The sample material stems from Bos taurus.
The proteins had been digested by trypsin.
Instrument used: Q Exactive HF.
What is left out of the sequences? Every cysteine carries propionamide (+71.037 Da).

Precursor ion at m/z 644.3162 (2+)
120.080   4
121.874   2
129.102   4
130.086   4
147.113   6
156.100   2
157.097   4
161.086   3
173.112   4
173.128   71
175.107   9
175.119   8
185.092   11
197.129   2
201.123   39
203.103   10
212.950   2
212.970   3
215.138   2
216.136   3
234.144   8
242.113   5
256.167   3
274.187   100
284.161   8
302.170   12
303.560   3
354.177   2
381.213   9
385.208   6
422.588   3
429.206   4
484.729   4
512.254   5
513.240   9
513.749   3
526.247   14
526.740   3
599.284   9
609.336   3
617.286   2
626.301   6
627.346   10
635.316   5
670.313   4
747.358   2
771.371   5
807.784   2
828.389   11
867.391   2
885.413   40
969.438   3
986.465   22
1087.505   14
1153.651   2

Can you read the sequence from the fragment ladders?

The uncharged mass of the precursor at m/z 644.3162 (2+) is 1286.618 Da.

Reading from the C-terminal end, the y series starts at water plus a proton (19.018):
y1 147.113: +128.095 = K
y2 234.144: +87.031 = S
y3 381.213: +147.069 = F
y4 512.254: +131.041 = M
y5 599.284: +87.030 = S
y7 771.371: +172.087 = a gap (could be A + T, in either order)
y8 828.389: +57.018 = G
y9 885.413: +57.024 = G
y10 986.465: +101.052 = T
y11 1087.505: +101.040 = T
How far from the last y ion to MH+? 200.12 = a gap (could be L/I + S, or T + V, in either order)

b ladder (N-terminus first), start = proton (1.007):
b2 201.123: +200.116 = a gap (could be L/I + S, or T + V, in either order)
b3 302.170: +101.047 = T

Partial sequence: <gap 200.116>TTGG<gap 172.087>SMFSK.

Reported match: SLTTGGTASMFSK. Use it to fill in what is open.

200.116 = SL (calculated 200.116)
172.087 = TA (calculated 172.085)
Peptide mass: 1286.618 Da (calculated).

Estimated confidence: almost certain, 99%
Explained peaks: a2 at 173.128, y9 at 885.413, b2 at 201.123, y10 at 986.465, y11 at 1087.505, b3 at 302.170, int. TT-H2O at 185.092, y8 at 828.389, int. TT at 203.103, y5 at 599.284, int. TT-CO at 175.107, y3 at 381.213, y2 at 234.144, b3-H2O at 284.161, b4-H2O at 385.208, y1 at 147.113, y4 at 512.254, p-H2O²⁺ at 635.316, y7 at 771.371, y1-NH3 at 130.086, y1-H2O at 129.102, y10-H2O²⁺ at 484.729, imm(F) at 120.080, y2-H2O at 216.136, y10-NH3 at 969.438, int. LT at 215.138, int. LT-H2O at 197.129